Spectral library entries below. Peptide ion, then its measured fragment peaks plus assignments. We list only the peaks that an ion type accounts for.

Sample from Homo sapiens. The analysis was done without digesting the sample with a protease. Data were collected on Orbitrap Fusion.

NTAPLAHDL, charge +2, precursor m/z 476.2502
110.071 65 H immonium
181.109 14 int(AH-CO)
183.150 14 int(PL-CO)
188.104 33 a2
198.088 36 b2-H2O
199.072 28 b2-NH3
209.104 44 int(AH)
211.145 14 int(PL)
216.098 69 b2
253.094 44 int(HD)
269.125 16 b3-H2O
270.108 7 b3-NH3
282.182 19 int(APL)
287.134 7 b3
322.188 11 int(LAH)
324.131 30 int(AHD)
333.185 28 y6^2
384.188 98 b4
419.240 27 int(PLAH)
437.216 14 y4-H2O
455.226 52 y4
534.268 47 int(PLAHD)
550.299 5 b6-H2O
568.310 26 b6
647.353 10 y6-H2O
665.363 100 y6
736.401 26 y7
Confidence: secure, 99%

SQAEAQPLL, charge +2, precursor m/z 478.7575
101.071 29 Q immonium
102.055 14 E immonium
132.102 17 y1
199.073 12 b2-NH3
216.098 100 b2
272.125 16 int(AEA)
329.147 12 int(QAE)
342.240 18 y3
398.169 33 b4-H2O
416.180 38 b4
469.206 12 b5-H2O
487.215 87 b5
597.265 23 b6-H2O
598.250 11 b6-NH3
615.277 51 b6
Confidence: secure, 98%

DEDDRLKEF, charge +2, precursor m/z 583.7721
102.055 13 E immonium
120.081 45 F immonium
166.087 51 y1
217.082 55 a2
245.077 24 b2
277.119 71 y2-H2O
404.222 12 y6^2
492.721 7 b8-NH3^2
501.232 54 b8^2
513.317 21 int(DRLK)
631.234 15 b5
692.411 15 y5
716.323 22 a6
744.316 27 b6
807.438 33 y6
872.414 100 b7
922.464 92 y7
1001.464 15 b8
Confidence: secure, 99%

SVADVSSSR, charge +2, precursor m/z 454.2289
158.093 4 y1-NH3
159.077 2 int(AD-CO)
159.113 89 a2
175.119 6 y1
187.072 2 int(AD)
187.108 24 b2
215.102 1 int(DV)
245.125 5 y2-NH3
258.145 4 b3
262.151 2 y2
286.139 2 int(VAD)
332.157 5 y3-NH3
349.182 5 y3
355.162 3 b4-H2O
373.173 2 b4
419.190 4 y4-NH3
436.215 22 y4
517.274 4 y5-H2O
535.284 59 y5
632.303 1 y6-H2O
633.286 1 y6-NH3
650.312 26 y6
703.339 6 y7-H2O
721.348 100 y7
Confidence: secure, 99%